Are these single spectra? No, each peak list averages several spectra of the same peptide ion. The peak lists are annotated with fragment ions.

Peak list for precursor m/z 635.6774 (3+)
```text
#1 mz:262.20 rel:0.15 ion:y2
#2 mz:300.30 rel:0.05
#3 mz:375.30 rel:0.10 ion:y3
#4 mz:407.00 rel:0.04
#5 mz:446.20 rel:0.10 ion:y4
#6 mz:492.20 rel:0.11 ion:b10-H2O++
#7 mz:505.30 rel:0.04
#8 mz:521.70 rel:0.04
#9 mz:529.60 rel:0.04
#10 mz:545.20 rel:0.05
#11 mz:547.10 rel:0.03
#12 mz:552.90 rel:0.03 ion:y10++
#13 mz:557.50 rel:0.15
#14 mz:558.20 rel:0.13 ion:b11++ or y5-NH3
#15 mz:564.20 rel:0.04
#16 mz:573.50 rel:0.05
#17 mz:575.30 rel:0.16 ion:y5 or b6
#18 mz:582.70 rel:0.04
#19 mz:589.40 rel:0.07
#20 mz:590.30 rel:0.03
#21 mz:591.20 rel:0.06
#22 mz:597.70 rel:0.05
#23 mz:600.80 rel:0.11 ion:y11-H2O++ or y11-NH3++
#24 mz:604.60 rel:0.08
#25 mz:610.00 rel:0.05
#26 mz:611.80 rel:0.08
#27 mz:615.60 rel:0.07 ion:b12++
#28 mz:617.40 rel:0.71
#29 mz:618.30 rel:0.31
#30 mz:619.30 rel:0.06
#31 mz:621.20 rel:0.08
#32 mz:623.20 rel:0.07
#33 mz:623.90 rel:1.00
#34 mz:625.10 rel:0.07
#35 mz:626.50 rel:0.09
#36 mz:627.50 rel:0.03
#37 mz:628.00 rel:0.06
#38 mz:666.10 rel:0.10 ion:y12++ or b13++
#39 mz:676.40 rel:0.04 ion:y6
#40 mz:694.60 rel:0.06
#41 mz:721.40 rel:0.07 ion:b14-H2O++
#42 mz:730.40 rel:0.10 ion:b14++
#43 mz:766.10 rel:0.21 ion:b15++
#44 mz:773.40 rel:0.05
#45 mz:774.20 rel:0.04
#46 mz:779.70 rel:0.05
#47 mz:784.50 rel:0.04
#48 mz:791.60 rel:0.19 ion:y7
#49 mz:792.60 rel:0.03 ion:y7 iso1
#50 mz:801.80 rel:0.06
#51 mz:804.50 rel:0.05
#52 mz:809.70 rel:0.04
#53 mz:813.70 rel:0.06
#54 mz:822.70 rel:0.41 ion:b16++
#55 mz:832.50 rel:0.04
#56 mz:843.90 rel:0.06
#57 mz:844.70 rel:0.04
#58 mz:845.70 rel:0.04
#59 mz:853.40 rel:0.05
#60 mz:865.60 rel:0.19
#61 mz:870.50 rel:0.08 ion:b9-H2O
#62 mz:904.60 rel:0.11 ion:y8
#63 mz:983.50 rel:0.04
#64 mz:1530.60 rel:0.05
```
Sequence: LSTADSILSLIDTEALSR, secure, 99%
Calculated mass: 1904.0102 Da; Protein's organism: Schizosaccharomyces pombe

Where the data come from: Origin (species): Schizosaccharomyces pombe. Fragmentation = CID. Expect fragment mass errors of up to 0.5 m/z.